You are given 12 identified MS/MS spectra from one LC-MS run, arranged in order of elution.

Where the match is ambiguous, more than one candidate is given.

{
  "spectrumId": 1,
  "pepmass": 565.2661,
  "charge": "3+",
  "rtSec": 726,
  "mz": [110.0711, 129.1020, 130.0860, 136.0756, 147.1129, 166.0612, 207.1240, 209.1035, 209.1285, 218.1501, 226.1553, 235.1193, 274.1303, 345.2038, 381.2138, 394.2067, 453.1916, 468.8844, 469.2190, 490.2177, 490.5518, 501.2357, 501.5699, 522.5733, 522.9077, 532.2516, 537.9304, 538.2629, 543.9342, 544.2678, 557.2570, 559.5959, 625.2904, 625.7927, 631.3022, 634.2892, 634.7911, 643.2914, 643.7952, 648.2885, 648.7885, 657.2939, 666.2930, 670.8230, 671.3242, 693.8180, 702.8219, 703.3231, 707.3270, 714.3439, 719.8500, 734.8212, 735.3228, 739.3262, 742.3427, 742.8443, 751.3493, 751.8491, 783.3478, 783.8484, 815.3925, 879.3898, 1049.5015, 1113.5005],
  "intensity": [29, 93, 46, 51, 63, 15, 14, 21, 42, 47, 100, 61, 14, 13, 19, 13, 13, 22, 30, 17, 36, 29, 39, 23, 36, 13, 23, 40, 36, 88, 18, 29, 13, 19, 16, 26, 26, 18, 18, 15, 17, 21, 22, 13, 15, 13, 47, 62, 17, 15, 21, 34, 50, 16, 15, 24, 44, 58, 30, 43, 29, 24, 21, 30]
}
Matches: {"KPHAM(+15.99)PHTM(+15.99)SYYAK": "99%"}
Chemical formula: C75H112N20O21S2; Mass error: +0.7 ppm; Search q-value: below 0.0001; Observed mass: 1692.776 Da; Order taken from the database: A4-M5, P6-H7, T8-M9
Ions assigned:
110.0711,imm H
129.1020,y1-18
130.0860,y1-17
136.0756,imm Y
147.1129,y1
207.1240,int. PH-28
209.1035,int. HA
209.1285,b2-17
218.1501,y2
226.1553,b2
235.1193,int. PH
345.2038,b3-18
381.2138,y3
453.1916,int. PHAM(+15.99)
490.2177,y12(3+)
532.2516,b9(2+)
543.9342,p-64(3+)
544.2678,y4
557.2570,y9(2+)
559.5959,p-17(3+)
631.3022,y5
634.2892,y11-64(2+)
634.7911,y11-64(2+) iso1
648.2885,b11-18(2+)
648.7885,b11-17(2+)
657.2939,b11(2+)
666.2930,y11(2+)
702.8219,y12-64(2+)
703.3231,y12-64(2+) iso1
714.3439,y6-64
734.8212,y12(2+)
735.3228,y12(2+) iso1
751.3493,y13-64(2+)
751.8491,y13-64(2+) iso1
783.3478,y13(2+)
783.8484,y13(2+) iso1
815.3925,b7
879.3898,y7
1049.5015,y9-64
1113.5005,y9

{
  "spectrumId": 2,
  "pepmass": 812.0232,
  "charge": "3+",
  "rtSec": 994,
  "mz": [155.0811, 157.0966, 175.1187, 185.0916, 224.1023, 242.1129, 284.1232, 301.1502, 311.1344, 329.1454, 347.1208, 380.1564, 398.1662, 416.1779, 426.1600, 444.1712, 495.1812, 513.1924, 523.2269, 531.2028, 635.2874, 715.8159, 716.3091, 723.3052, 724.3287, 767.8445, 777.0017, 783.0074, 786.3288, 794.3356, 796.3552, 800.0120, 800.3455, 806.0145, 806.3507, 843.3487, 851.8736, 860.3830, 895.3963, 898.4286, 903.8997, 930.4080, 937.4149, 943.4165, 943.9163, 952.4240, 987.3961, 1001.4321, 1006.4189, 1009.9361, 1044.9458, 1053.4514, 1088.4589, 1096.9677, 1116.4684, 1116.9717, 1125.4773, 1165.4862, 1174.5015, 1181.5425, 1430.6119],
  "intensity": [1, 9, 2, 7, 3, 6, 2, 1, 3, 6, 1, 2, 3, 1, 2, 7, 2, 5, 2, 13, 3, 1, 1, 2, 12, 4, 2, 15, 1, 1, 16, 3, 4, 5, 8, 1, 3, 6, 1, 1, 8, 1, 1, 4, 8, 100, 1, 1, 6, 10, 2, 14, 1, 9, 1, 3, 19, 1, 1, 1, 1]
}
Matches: {"SPGSSDPSQGSPTSRPGEAETSC(+57.02)R": "99%"}
Chemical formula: C94H152N32O42S; Mass error: +0.6 ppm; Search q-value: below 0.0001; Observed mass: 2433.048 Da; Order taken from the database: P12-R15, P16-E18, A19-E20, T21-C23
Ions assigned:
155.0811,int. PG
157.0966,a2
175.1187,y1
185.0916,b2
224.1023,b3-18
242.1129,b3
284.1232,int. PGE
301.1502,a4
311.1344,b4-18
329.1454,b4
398.1662,b5-18
416.1779,b5
444.1712,int. PGSSD
513.1924,b6-18
523.2269,y4
531.2028,b6
715.8159,y13-17(2+)
723.3052,y6
724.3287,y13(2+)
767.8445,y14(2+)
783.0074,y23(3+)
796.3552,y15(2+)
806.0145,p-18(3+)
806.3507,p-17(3+)
843.3487,b9
851.8736,y16-17(2+)
860.3830,y16(2+)
895.3963,y17-17(2+)
903.8997,y17(2+)
943.4165,y18-18(2+)
943.9163,y18-17(2+)
952.4240,y18(2+)
987.3961,b11
1001.4321,y19-17(2+)
1006.4189,y9
1009.9361,y19(2+)
1044.9458,y20-17(2+)
1053.4514,y20(2+)
1088.4589,y21-17(2+)
1096.9677,y21(2+)
1116.4684,y22-18(2+)
1116.9717,y22-17(2+)
1125.4773,y22(2+)
1165.4862,y23-17(2+)
1430.6119,y13-17

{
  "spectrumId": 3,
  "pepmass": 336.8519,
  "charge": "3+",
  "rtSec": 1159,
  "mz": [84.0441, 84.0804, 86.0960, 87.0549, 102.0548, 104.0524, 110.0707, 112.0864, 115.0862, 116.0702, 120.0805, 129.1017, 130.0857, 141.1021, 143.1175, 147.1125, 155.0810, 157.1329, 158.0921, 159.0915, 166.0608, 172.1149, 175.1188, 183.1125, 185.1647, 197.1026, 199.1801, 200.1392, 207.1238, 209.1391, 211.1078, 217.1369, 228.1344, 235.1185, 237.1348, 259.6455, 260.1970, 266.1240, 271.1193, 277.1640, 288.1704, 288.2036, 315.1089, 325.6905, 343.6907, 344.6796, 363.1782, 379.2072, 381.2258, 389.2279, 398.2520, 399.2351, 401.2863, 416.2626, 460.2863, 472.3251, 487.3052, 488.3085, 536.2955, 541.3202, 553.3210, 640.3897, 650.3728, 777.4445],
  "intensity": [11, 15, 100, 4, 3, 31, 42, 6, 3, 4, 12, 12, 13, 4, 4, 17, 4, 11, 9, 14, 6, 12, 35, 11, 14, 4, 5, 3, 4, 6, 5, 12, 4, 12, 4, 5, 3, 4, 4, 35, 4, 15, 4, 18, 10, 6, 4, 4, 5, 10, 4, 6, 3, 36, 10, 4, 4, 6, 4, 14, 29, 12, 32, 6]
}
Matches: {"MLNPHQLR": "99%"}
Chemical formula: C43H73N15O11S; Mass error: +0.4 ppm; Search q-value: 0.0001; Observed mass: 1007.534 Da; Order taken from the database: M1-N3
Ions assigned:
84.0441,imm Q-17
86.0960,imm L/I
87.0549,imm N
104.0524,imm M
110.0707,imm H
112.0864,imm R-17
158.0921,y1-17
175.1188,y1
200.1392,int. LN-28
207.1238,int. PH-28
217.1369,a2
228.1344,int. LN
235.1185,int. PH
266.1240,int. HQ
277.1640,y4(2+)
288.2036,y2
325.6905,y5(2+)
363.1782,int. PHQ
379.2072,int. HQL
398.2520,y3-18
399.2351,y3-17
416.2626,y3
536.2955,y4-17
553.3210,y4
650.3728,y5

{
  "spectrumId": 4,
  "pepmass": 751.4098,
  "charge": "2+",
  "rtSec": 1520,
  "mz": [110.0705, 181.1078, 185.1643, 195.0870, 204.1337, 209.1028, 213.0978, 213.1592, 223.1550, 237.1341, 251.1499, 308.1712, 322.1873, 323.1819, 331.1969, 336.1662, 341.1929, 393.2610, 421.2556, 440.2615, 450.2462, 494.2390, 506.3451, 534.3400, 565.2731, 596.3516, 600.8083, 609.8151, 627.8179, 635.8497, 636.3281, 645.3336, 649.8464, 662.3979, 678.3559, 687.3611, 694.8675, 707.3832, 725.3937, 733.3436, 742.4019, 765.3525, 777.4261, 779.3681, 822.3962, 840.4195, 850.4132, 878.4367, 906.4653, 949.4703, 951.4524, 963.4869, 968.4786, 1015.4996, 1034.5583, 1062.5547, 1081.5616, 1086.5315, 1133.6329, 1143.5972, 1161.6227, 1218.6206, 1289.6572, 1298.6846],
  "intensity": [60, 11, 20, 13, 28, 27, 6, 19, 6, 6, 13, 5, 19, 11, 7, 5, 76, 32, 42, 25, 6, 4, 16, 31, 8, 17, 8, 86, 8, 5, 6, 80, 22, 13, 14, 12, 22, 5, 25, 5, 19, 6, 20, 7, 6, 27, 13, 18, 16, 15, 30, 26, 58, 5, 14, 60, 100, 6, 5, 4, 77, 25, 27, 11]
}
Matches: {"LVAHLQDEGVVHGK": "99%"}
Chemical formula: C66H108N20O20; Mass error: +0.1 ppm; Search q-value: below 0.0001; Observed mass: 1500.805 Da; Order taken from the database: none
Ions assigned:
110.0705,imm H
181.1078,int. AH-28
185.1643,a2
195.0870,int. HG
204.1337,y2
209.1028,int. AH
213.1592,b2
223.1550,int. HL-28
237.1341,int. VH
251.1499,int. HL
308.1712,int. VAH
322.1873,int. AHL
323.1819,y3-18
341.1929,y3
393.2610,a4
421.2556,b4
440.2615,y4
450.2462,int. AHLQ
494.2390,int. HLQD
506.3451,a5
534.3400,b5
596.3516,y6
600.8083,y11-18(2+)
609.8151,y11(2+)
636.3281,y12-18(2+)
645.3336,y12(2+)
649.8464,b12(2+)
662.3979,b6
678.3559,b13(2+)
694.8675,y13(2+)
707.3832,y7-18
725.3937,y7
742.4019,p-18(2+)
777.4261,b7
840.4195,y8
906.4653,b8
951.4524,y9-17
963.4869,b9
968.4786,y9
1034.5583,a10
1062.5547,b10
1081.5616,y10
1133.6329,a11
1161.6227,b11
1218.6206,y11
1289.6572,y12
1298.6846,b12

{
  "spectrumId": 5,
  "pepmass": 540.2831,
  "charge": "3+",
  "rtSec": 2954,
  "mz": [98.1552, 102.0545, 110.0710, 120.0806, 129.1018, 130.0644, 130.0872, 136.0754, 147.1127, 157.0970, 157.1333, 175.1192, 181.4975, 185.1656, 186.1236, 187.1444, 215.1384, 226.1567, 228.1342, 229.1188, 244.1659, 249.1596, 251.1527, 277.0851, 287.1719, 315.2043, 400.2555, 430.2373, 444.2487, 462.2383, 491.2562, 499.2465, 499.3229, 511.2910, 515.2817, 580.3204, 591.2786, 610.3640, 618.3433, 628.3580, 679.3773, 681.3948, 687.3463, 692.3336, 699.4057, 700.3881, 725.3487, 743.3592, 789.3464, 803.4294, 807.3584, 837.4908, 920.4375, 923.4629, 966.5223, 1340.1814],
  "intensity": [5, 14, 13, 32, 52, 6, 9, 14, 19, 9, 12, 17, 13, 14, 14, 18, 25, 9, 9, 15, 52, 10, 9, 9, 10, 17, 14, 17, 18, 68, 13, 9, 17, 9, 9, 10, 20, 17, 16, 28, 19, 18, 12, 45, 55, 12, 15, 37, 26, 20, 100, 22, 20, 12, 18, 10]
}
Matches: {"GKTLVEALDTM(+15.99)EAPK": "99%"}
Chemical formula: C69H119N17O25S; Mass error: -0.6 ppm; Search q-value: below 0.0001; Observed mass: 1617.827 Da; Order taken from the database: G1-K2
Ions assigned:
102.0545,imm E
129.1018,y1-18
130.0872,y1-17
147.1127,y1
186.1236,b2
187.1444,int. TL-28
215.1384,int. TL
226.1567,y2-18
229.1188,int. VE
244.1659,y2
277.0851,int. M(+15.99)E
287.1719,b3
315.2043,y3
400.2555,b4
444.2487,y4
499.3229,b5
591.2786,y5
610.3640,b6-18
628.3580,b6
681.3948,b7-18
692.3336,y6
699.4057,b7
743.3592,y7-64
789.3464,y7-18
807.3584,y7
920.4375,y8

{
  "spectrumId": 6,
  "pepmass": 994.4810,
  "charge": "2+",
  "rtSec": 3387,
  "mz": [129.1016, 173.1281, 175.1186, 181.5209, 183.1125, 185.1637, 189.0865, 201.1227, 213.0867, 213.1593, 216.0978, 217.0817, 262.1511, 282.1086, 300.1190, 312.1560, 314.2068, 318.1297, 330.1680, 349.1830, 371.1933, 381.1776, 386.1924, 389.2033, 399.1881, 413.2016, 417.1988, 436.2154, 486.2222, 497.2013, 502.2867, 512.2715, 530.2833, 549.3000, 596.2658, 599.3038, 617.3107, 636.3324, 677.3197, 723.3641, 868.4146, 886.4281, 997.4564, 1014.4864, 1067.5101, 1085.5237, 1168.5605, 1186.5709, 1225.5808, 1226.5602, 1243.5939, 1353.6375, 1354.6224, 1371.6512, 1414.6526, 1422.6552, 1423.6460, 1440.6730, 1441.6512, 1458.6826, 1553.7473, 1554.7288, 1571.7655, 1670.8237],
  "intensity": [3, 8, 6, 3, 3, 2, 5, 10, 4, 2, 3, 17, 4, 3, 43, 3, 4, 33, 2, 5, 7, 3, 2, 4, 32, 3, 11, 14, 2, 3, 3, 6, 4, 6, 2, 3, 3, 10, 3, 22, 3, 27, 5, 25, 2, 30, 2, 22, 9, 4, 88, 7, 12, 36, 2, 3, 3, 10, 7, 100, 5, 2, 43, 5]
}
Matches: {"SETVLSQGTAQYSSLSSSR": "99%"}
Chemical formula: C81H134N24O34; Mass error: -1.0 ppm; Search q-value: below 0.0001; Observed mass: 1986.947 Da; Order taken from the database: S1-E2
Ions assigned:
173.1281,int. TV-28
175.1186,y1
183.1125,int. TV-18
185.1637,int. VL-28
189.0865,a2
201.1227,int. TV
213.1593,int. VL
216.0978,int. SQ
217.0817,b2
262.1511,y2
300.1190,b3-18
312.1560,int. ETV-18
314.2068,int. TVL
318.1297,b3
330.1680,int. ETV
349.1830,y3
389.2033,a4
399.1881,b4-18
417.1988,b4
436.2154,y4
502.2867,a5
512.2715,b5-18
530.2833,b5
549.3000,y5
599.3038,b6-18
617.3107,b6
636.3324,y6
677.3197,y13-18(2+)
723.3641,y7
868.4146,y8-18
886.4281,y8
997.4564,y9-17
1014.4864,y9
1067.5101,y10-18
1085.5237,y10
1168.5605,y11-18
1186.5709,y11
1225.5808,y12-18
1226.5602,y12-17
1243.5939,y12
1353.6375,y13-18
1354.6224,y13-17
1371.6512,y13
1440.6730,y14-18
1441.6512,y14-17
1458.6826,y14
1553.7473,y15-18
1554.7288,y15-17
1571.7655,y15
1670.8237,y16

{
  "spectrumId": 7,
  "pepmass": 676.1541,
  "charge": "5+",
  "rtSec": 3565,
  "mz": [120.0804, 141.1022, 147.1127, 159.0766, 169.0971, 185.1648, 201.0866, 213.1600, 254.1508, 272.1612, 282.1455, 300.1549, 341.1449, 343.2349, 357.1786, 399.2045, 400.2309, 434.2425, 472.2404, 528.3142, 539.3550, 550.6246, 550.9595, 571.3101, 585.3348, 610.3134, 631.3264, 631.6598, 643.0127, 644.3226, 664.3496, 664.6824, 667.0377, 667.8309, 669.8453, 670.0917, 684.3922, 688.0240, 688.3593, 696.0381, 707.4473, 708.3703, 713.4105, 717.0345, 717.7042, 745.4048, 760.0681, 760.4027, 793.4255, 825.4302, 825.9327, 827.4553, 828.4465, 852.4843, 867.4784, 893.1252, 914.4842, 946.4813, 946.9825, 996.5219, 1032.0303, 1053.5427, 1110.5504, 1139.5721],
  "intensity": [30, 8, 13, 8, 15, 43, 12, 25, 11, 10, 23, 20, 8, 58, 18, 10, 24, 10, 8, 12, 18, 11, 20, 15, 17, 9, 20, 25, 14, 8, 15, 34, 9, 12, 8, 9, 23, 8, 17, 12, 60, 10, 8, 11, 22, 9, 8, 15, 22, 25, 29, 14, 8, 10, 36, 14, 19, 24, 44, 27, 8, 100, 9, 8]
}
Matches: {"LVAESALPAFTGASAVGGQPHM(+15.99)VDKVNQGKPAGR": "90%"}
Chemical formula: C146H238N44O46S; Mass error: -0.5 ppm; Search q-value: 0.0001; Observed mass: 3375.734 Da; Order taken from the database: L1-V2, A3-A6, P8-A9, F10-A13, G17-Q19, P20-H21, M22-V26, Q28-K30, P31-R34
Ions assigned:
120.0804,imm F
185.1648,a2
213.1600,b2
254.1508,int. SAL-18
272.1612,int. SAL
282.1455,int. VAE-18
300.1549,int. VAE
400.2309,y4
550.6246,y15(3+)
550.9595,y15(3+) iso1
571.3101,b6
631.3264,y18(3+)
631.6598,y18(3+) iso1
664.3496,y19(3+)
664.6824,y19(3+) iso1
684.3922,b7
688.0240,y20(3+)
688.3593,y20(3+) iso1
708.3703,y13(2+)
713.4105,y7
717.0345,y21(3+)
825.4302,y15(2+)
825.9327,y15(2+) iso1
827.4553,y8
852.4843,b9
914.4842,y18-64(2+)
946.4813,y18(2+)
946.9825,y18(2+) iso1

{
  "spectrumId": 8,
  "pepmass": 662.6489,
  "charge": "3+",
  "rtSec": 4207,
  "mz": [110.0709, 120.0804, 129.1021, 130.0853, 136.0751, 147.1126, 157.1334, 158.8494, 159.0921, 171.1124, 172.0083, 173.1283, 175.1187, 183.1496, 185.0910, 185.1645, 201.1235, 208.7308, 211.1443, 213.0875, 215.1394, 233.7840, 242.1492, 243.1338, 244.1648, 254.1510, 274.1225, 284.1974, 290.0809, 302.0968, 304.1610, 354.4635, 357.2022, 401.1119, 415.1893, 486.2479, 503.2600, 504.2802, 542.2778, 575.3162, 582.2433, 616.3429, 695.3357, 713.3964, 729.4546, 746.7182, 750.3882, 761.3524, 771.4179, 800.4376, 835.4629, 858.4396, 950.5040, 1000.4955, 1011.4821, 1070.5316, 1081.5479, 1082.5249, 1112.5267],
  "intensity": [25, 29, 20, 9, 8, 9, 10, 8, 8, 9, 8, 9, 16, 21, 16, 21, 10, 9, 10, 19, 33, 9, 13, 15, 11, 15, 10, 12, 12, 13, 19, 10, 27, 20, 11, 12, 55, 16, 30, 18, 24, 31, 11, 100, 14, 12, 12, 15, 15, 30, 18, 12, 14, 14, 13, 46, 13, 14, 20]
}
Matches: {"IADDVDEVEEASPLGSPSR": "90%"}
Chemical formula: C82H132N22O35; Mass error: +1.2 ppm; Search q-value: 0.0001; Observed mass: 1984.925 Da; Order taken from the database: I1-D4, V5-E9, E10-A11, G15-S18
Ions assigned:
157.1334,a2
175.1187,y1
302.0968,int. ADD
357.2022,y7(2+)
415.1893,b4
503.2600,y5
616.3429,y6
713.3964,y7
800.4376,y8
1000.4955,y10
1112.5267,y11-17

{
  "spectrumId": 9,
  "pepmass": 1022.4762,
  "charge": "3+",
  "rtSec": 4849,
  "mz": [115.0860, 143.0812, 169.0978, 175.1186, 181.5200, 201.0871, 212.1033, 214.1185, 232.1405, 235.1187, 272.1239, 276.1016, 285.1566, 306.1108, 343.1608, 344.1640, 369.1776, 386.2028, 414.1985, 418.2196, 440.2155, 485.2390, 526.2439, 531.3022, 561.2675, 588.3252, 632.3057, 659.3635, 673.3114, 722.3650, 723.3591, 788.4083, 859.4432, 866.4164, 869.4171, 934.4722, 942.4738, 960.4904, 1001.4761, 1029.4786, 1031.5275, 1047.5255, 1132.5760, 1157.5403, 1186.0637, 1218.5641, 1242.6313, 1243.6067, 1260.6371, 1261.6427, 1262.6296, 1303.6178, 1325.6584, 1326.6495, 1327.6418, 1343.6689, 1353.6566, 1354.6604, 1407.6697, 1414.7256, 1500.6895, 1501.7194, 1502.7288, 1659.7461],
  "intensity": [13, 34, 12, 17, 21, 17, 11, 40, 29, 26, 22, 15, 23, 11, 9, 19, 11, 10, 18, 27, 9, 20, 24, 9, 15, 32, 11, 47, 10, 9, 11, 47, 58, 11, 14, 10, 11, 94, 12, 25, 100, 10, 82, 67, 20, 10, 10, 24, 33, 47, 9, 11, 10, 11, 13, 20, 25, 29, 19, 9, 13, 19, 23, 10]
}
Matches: {"AAAAEAFPHYQPVM(+15.99)SAM(+15.99)QTATAEAGLWGR": "99%"}
Chemical formula: C134H201N37O42S2; Mass error: -3.4 ppm; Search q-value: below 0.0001; Observed mass: 3064.407 Da; Order taken from the database: P8-H9, P12-V13, S15-A16
Ions assigned:
115.0860,a2
143.0812,b2
175.1186,y1
201.0871,int. AE
214.1185,b3
232.1405,y2
235.1187,int. PH
272.1239,int. AAE
276.1016,int. M(+15.99)Q
285.1566,b4
306.1108,int. M(+15.99)SA
343.1608,int. AAAE
344.1640,int. PVM(+15.99)
386.2028,a5
414.1985,b5
418.2196,y3
485.2390,b6
526.2439,int. PHYQ
531.3022,y4
588.3252,y5
632.3057,b7
659.3635,y6
722.3650,int. PHYQPV
788.4083,y7
859.4432,y8
866.4164,b9
942.4738,y9-18
960.4904,y9
1029.4786,b10
1031.5275,y10
1132.5760,y11
1157.5403,b11
1242.6313,y12-18
1243.6067,y12-17
1260.6371,y12
1261.6427,y12 iso1
1325.6584,a13
1343.6689,y13-64
1353.6566,b13
1354.6604,b13 iso1
1407.6697,y13
1500.6895,b14

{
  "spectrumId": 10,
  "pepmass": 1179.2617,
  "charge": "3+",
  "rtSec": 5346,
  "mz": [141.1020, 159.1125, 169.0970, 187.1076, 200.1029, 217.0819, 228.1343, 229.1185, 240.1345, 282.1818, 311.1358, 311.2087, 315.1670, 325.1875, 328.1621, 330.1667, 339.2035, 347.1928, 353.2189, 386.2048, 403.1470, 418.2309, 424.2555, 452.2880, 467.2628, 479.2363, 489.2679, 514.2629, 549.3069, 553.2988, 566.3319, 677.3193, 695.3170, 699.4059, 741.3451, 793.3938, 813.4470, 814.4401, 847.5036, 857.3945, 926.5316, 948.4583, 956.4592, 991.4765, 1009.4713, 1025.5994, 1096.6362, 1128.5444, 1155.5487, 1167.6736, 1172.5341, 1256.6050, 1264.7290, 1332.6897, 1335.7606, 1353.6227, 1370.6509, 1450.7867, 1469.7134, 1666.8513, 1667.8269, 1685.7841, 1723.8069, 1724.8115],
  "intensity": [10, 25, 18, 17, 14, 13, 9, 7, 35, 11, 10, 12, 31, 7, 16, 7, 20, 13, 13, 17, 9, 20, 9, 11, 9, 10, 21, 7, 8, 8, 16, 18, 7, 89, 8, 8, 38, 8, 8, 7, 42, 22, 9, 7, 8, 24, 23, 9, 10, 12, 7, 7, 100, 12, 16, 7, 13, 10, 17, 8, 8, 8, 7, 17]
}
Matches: {"SVQAQYSQVHQNVSELADTDAPAAVLNPLAAAEK": "99%"}
Chemical formula: C152H243N43O54; Mass error: +1.2 ppm; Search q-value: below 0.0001; Observed mass: 3534.763 Da; Order taken from the database: S1-V2, S7-V9, S14-E15, L16-A17, D18-T19, P28-L29, A32-K34
Ions assigned:
159.1125,a2
169.0970,b2-18
187.1076,b2
200.1029,int. QA
217.0819,int. SE
228.1343,int. VQ
240.1345,int. APA
282.1818,int. PLA
315.1670,b3
325.1875,int. LNP
328.1621,int. QAQ
330.1667,y3-17
339.2035,int. PAAV
347.1928,y3
353.2189,int. PLAA
386.2048,b4
403.1470,int. ADTD
418.2309,y4
424.2555,int. VLNP
452.2880,int. PAAVL
479.2363,int. VHQN
489.2679,y5
514.2629,b5
553.2988,int. PLAAAE
566.3319,int. PAAVLN
677.3193,b6
699.4059,y7
813.4470,y8
926.5316,y9
991.4765,b9
1025.5994,y10
1096.6362,y11
1128.5444,b10
1167.6736,y12
1256.6050,b11
1264.7290,y13
1335.7606,y14
1353.6227,b12-17
1370.6509,b12
1450.7867,y15
1469.7134,b13
1666.8513,y17
1685.7841,b15

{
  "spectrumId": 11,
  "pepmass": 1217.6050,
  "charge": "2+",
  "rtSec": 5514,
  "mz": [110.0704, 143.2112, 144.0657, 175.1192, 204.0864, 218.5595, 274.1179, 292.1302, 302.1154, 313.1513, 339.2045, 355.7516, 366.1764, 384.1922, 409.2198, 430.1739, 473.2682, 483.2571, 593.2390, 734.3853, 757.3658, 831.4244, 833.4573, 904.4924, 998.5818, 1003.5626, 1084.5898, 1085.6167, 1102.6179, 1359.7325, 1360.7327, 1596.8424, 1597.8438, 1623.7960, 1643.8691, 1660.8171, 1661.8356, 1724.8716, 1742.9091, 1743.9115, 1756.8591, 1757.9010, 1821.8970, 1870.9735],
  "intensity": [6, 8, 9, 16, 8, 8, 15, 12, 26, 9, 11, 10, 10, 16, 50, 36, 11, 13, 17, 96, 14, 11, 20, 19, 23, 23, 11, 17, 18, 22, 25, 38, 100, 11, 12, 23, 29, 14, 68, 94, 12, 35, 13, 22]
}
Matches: {"GSSVAVLC(+57.02)PGM(+15.99)GAEVVAVPLDYAR": "90%"}
Chemical formula: C105H172N28O34S2; Mass error: -3.2 ppm; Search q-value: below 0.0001; Observed mass: 2433.195 Da; Order taken from the database: G1-M11, G12-E14, P19-D21, Y22-A23
Ions assigned:
175.1192,y1
302.1154,int. PGM(+15.99)
313.1513,b4-18
384.1922,b5-18
409.2198,y3
430.1739,int. PGM(+15.99)GA
483.2571,b6-18
734.3853,y6
833.4573,y7
904.4924,y8
1003.5626,y9
1102.6179,y10
1359.7325,y13
1360.7327,y13 iso1
1596.8424,y16-64

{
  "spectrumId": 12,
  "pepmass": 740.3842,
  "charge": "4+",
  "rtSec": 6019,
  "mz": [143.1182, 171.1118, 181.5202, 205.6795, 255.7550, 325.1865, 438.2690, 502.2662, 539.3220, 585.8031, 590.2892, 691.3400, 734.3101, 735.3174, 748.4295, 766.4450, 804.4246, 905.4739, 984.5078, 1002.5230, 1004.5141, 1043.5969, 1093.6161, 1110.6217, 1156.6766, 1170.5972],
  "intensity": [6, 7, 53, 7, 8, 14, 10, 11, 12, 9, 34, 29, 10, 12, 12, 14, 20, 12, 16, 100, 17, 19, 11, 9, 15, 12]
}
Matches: {"GLGPLTGGILGSSLSGSM(+15.99)QNLPTLTGEQTR": "90%"}
Chemical formula: C124H212N36O45S; Mass error: -1.7 ppm; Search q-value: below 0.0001; Observed mass: 2957.508 Da; Order taken from the database: G1-L2, G3-P4, G7-I9, L10-S13, L14-L21, G26-R30
Ions assigned:
143.1182,a2
171.1118,b2
325.1865,b4
438.2690,b5
539.3220,b6
590.2892,y5
691.3400,y6
748.4295,b9-18
766.4450,b9
804.4246,y7
905.4739,y8
984.5078,y9-18
1002.5230,y9
1110.6217,b13

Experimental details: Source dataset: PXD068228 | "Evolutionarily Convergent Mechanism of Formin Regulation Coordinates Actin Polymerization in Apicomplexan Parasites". The sample under study is from Toxoplasma gondii ME49. Experimental condition: strain: ME49; extract: in-gel tryptic digest. The protease used was trypsin. The peptides were measured on Orbitrap Eclipse.